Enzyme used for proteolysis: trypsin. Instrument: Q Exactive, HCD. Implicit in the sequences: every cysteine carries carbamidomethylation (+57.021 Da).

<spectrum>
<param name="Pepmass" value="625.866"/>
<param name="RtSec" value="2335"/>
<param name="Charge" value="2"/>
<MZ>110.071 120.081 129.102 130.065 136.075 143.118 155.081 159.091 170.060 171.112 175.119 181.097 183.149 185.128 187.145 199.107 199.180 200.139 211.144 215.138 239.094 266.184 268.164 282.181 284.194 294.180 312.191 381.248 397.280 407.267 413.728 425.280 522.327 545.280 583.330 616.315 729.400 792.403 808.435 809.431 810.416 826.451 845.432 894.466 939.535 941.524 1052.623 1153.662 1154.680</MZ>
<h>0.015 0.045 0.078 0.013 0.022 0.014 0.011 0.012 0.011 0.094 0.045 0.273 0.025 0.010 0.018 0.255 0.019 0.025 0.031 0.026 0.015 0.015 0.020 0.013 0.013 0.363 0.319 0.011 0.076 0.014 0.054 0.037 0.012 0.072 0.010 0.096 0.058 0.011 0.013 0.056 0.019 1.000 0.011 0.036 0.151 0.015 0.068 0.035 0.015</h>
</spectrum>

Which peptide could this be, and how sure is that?
PTILPLAGAQNR (confidence 0.99)

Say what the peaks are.
175.119 y(1) +R | 545.280 y(5) | 616.315 y(6) +A | 729.400 y(7) +L | 826.451 y(8) +P | 413.728 y(8)++ | 939.535 y(9) +L | 1052.623 y(10) +I | 1153.662 y(11) +T | 199.107 b(2) +PT | 312.191 b(3) +I | 425.280 b(4) +L | 522.327 b(5) +P | 809.431 y(8)-NH3 | 181.097 b(2)-H2O | 294.180 b(3)-H2O | 407.267 b(4)-H2O | 171.112 a(2) | 284.194 a(3) | 397.280 a(4) | 183.149 internal LP-CO | 185.128 internal LA | 187.145 internal TI-CO | 211.144 internal LP | 215.138 internal TI | 282.181 internal PLA

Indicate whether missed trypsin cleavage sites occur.
No, none.

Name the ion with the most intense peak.
That peak, m/z 826.451, is y(8): the last 8 residues (PLAGAQNR), charge 1+.

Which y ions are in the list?
y1, y5, y6, y7, y8, y9, y10 and y11.